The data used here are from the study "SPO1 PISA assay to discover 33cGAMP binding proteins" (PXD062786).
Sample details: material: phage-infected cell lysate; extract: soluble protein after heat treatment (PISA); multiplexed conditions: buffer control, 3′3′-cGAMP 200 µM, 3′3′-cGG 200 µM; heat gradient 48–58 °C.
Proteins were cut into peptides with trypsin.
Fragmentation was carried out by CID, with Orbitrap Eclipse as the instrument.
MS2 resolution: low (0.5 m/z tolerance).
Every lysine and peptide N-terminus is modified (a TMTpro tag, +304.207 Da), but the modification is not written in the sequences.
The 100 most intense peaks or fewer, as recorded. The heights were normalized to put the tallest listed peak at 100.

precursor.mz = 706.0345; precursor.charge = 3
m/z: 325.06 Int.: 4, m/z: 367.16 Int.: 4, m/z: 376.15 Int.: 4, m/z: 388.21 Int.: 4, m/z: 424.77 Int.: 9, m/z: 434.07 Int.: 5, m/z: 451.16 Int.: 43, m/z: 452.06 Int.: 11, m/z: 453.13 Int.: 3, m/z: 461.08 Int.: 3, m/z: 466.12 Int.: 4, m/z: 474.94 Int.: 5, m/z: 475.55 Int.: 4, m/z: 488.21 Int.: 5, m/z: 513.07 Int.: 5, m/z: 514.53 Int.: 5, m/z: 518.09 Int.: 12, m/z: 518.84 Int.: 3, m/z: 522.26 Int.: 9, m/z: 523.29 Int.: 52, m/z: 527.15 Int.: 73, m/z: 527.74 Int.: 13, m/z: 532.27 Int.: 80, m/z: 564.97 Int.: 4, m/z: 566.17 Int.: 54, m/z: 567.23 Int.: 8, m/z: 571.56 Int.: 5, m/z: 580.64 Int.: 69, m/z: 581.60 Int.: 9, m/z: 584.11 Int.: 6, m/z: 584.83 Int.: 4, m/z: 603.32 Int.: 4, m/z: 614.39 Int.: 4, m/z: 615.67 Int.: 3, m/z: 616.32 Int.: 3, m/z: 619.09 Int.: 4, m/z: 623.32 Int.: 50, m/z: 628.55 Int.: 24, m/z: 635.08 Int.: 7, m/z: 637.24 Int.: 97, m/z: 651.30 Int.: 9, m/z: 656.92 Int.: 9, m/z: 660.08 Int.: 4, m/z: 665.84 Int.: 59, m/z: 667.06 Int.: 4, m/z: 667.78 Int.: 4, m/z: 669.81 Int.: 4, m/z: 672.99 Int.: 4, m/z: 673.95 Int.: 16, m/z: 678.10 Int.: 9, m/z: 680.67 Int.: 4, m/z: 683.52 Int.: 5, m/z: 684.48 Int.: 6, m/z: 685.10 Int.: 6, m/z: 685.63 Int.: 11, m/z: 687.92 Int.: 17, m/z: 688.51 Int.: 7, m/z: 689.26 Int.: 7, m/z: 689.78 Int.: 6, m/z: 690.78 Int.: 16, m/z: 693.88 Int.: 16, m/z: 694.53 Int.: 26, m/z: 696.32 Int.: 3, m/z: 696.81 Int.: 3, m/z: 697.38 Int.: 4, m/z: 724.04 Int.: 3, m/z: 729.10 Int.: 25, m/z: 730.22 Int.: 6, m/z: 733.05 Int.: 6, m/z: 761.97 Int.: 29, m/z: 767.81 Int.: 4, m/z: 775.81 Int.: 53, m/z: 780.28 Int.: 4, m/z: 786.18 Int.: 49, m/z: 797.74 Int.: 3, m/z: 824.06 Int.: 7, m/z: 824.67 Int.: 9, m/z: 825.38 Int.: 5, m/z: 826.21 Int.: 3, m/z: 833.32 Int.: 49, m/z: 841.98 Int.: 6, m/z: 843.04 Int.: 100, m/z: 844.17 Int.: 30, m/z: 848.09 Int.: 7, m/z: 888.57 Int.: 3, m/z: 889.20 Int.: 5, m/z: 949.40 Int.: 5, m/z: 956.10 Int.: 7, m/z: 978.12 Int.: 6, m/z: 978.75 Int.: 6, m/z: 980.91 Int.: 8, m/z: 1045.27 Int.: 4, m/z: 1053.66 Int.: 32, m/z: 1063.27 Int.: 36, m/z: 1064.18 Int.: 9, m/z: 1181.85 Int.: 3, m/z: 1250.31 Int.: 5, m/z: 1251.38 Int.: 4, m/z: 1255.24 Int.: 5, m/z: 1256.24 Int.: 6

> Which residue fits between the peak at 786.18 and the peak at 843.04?
The difference is 56.86, which corresponds to glycine (G), residue mass 57.02.

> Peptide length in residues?
Number of residues: 14.

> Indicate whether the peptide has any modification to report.
Modifications to report: none.

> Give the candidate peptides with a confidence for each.
  AHGYDTNPIGGYDK (near certain)

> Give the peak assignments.
y1 451.16, y2 566.17, y3 729.10, y4 786.18, y5 843.04, y7²⁺ 527.15, y8²⁺ 584.11, b1 376.15, b2 513.07, b4 733.05, b5 848.09, b5²⁺ 424.77, b6 949.40, b7 1063.27, b7²⁺ 532.27, b8²⁺ 580.64, b9²⁺ 637.24, b10²⁺ 665.84, b11²⁺ 694.53, b12²⁺ 775.81, b13²⁺ 833.32, y7-H2O²⁺ 518.09, b7-H2O²⁺ 523.29, b10-H2O²⁺ 656.92, b9-H2O²⁺ or b9-NH3²⁺ 628.55, b11-NH3²⁺ or b11-H2O²⁺ 685.63, b13-NH3²⁺ or b13-H2O²⁺ 824.67, y1 isotope 452.06, y2 isotope 567.23, y3 isotope 730.22, y5 isotope 844.17, b7 isotope 1064.18